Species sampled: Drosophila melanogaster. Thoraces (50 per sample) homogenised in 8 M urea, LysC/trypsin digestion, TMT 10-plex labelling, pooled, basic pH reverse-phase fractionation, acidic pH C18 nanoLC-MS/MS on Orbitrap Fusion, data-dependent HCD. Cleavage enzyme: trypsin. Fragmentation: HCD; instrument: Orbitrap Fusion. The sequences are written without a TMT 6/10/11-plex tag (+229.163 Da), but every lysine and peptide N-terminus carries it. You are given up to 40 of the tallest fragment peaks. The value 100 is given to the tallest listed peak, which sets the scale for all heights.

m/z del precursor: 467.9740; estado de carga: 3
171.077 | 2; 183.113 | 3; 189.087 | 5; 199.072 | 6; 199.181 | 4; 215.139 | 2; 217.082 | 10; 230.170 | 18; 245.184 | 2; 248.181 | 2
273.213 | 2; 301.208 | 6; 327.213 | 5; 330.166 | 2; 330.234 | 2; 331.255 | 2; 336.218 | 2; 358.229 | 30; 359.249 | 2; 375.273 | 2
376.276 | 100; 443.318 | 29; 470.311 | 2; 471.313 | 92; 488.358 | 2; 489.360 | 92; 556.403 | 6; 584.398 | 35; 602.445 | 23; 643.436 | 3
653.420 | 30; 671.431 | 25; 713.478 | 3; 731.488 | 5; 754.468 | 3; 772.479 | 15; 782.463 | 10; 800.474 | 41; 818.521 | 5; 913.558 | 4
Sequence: AGIISELLK (0.99)
Chemical formula: C59[13C]8H118N12[15N]2O17
Monoisotopic mass: 1400.9008 Da
Precursor error: -0.5 ppm
Share of listed intensity explained: 95%
Cleavages seen: 8 of 8
Protein match: Glutaredoxin-related protein 5, mitochondrial (Grx5, Q8SXQ5)
Location: 139-147
Organism: Drosophila melanogaster
Measured neutral mass: 1400.900 Da
Peak identities: 189.087 internal SE-28; 199.072 internal SE-18; 217.082 internal SE; 230.170 intact tag; 245.184 y2^2+; 273.213 a1; 301.208 b1; 330.166 internal ISE; 330.234 a2; 358.229 b2; 359.249 y1-17; 376.276 y1; 443.318 a3; 471.313 b3; 489.360 y2; 556.403 a4; 584.398 b4; 602.445 y3; 643.436 a5; 653.420 b5-18; 671.431 b5; 713.478 y4-18; 731.488 y4; 772.479 a6; 782.463 b6-18; 800.474 b6; 818.521 y5; 913.558 b7